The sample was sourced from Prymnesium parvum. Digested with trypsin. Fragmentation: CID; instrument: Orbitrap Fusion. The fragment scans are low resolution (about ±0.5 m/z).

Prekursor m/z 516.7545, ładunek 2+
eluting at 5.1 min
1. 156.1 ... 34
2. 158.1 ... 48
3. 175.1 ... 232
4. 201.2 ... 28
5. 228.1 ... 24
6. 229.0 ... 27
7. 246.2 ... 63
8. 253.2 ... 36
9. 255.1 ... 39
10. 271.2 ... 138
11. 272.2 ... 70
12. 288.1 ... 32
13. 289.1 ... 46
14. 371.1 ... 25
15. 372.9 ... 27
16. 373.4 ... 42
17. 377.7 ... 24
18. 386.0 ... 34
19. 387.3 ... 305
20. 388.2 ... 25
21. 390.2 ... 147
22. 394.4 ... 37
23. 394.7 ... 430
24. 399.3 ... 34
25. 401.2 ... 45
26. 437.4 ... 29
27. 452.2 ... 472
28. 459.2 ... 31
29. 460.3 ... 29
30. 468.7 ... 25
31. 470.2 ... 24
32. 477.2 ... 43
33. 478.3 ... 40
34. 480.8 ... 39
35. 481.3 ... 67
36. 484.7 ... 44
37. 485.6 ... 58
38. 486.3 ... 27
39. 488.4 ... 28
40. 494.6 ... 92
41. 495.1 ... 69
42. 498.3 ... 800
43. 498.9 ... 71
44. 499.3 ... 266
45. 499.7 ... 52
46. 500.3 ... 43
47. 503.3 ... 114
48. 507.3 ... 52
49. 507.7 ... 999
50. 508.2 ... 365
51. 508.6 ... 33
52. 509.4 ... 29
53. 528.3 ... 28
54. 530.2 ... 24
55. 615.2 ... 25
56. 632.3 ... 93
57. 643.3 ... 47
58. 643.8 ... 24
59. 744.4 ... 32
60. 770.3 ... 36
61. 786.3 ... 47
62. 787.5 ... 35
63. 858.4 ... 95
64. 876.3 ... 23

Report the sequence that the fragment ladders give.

Given a precursor m/z of 516.7545 and a charge of 2+, the neutral mass equals 1031.494 Da.

From the C-terminus, the y series, with water plus one proton (19.018) as its origin:
y1 175.1: +156.1 = R
y2 289.1: +114.0 = N
y3 390.2: +101.1 = T
y4 503.3: +113.1 = L/I
y5 632.3: +129.0 = E
Last y ion to whole peptide (MH+): 400.2 = residues left unassigned

Start at 1.007 (a proton) and follow the b series from the N-terminus:
b 401.2: +400.2 = residues left unassigned
b 530.2: +129.0 = E
b 643.3: +113.1 = L/I
b 744.4: +101.1 = T
b 858.4: +114.0 = N
From the final b ion to the whole peptide (MH+ minus water): 156.1 = R

Combined: [400.2]ELTNR. These steps give only the mass of each gap. L stands for leucine or isoleucine, which have the same mass.

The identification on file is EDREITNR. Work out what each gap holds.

Gap 400.2 -> EDR (400.171)
Peptide mass: 1031.500 Da (calculated).

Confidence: almost certain
Explained peaks:
158.1  y1-NH3
175.1  y1
271.2  y2-H2O
289.1  y2
390.2  y3
394.7  y6^2
401.2  b3
452.2  y7^2
486.3  y4-NH3
503.3  y4
507.7  parent-H2O^2
530.2  b4
632.3  y5
643.3  b5
744.4  b6
770.3  y6-H2O
858.4  b7